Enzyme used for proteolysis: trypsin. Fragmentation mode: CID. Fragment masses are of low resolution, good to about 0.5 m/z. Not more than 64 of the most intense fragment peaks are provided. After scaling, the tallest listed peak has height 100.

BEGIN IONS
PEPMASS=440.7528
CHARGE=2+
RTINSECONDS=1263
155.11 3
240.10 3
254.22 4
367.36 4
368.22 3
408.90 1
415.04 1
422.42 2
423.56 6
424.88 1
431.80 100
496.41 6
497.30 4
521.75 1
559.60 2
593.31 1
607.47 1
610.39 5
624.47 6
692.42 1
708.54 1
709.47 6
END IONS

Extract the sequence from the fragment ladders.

With m/z 440.7528 and charge 2+, the precursor has a neutral mass of 879.491 Da.

y series from the C-terminal end, starting value H2O + H+ (19.018):
y? 155.11: +136.09 = residues left unassigned
y? 254.22: +99.11 = V
y? 367.36: +113.14 = L/I
y? 496.41: +129.05 = E
y? 624.47: +128.06 = K/Q
MH+ minus the last y ion: 256.03 = tentatively K/Q + K/Q

The steps fix {256.03}(K/Q)ELV{136.09}, where a mass stands for residues that they leave open. I and L are not distinguished.

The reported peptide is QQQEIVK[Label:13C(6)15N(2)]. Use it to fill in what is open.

The gap of 256.03 is QQ, calculated 256.117.
The gap of 136.09 is K[Label:13C(6)15N(2)], calculated 136.109.
Its calculated mass is 879.491 Da, and the precursor gives 879.491.

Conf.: 99%
Assigned peaks:
155.11 → y1 +K[Label:13C(6)15N(2)]
254.22 → y2 +V
367.36 → y3 +I
496.41 → y4 +E
624.47 → y5 +Q
240.10 → b2-NH3
610.39 → b5-NH3
709.47 → b6-NH3
431.80 → parent-H2O²⁺